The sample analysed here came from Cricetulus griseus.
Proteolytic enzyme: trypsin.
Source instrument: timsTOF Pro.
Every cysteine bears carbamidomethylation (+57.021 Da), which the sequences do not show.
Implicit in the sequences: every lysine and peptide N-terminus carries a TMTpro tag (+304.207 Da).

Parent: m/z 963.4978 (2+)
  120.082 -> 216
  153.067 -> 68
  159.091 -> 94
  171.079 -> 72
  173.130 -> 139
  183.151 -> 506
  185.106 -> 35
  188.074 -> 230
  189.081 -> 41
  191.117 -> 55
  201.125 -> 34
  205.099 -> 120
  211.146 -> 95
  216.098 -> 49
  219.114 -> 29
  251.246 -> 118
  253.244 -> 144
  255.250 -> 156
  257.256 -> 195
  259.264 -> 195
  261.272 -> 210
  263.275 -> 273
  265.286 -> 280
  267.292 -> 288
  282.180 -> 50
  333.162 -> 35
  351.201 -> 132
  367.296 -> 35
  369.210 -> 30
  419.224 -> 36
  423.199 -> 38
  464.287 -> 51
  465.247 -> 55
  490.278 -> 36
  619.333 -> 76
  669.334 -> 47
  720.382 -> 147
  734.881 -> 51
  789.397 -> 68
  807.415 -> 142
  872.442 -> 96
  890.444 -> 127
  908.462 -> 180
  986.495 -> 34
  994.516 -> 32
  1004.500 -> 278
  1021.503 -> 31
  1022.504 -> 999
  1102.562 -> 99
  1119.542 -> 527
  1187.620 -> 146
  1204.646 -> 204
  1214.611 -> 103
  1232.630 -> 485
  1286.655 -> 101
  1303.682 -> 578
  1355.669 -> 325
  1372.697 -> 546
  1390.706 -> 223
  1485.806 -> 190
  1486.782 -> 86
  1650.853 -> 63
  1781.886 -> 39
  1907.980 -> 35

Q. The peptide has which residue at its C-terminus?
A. Tryptophan, W.

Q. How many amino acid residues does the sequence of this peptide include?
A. A total of 15 residues.

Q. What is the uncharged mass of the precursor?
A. 1924.981 Da. Working: subtract the proton mass 1.00728 from the m/z, then multiply by 2.

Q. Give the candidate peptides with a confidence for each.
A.
1) GQETSTNPIASIFAW [very strong, 99%]

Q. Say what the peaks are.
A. 1022.50 b7; 1303.68 b10; 1372.70 b11-H2O; 1119.54 b8; 1232.63 b9; 1004.50 b7-H2O; 1390.71 b11; 120.08 imm. F; 1204.65 a9; 1485.81 b12-H2O; 908.46 b6; 720.38 b4; 807.42 b5; 890.44 b6-H2O; 205.10 y1; 1214.61 b9-H2O; 1286.66 b10-NH3; 1102.56 y10-NH3; 159.09 imm. W; 1486.78 b12-NH3; 619.33 b3; 789.40 b5-H2O; 1650.85 b13; 191.12 FA-CO internal; 282.18 PIA internal; 216.10 TN internal; 423.20 y3; 419.22 ASIF internal; 369.21 PIAS internal; 219.11 FA internal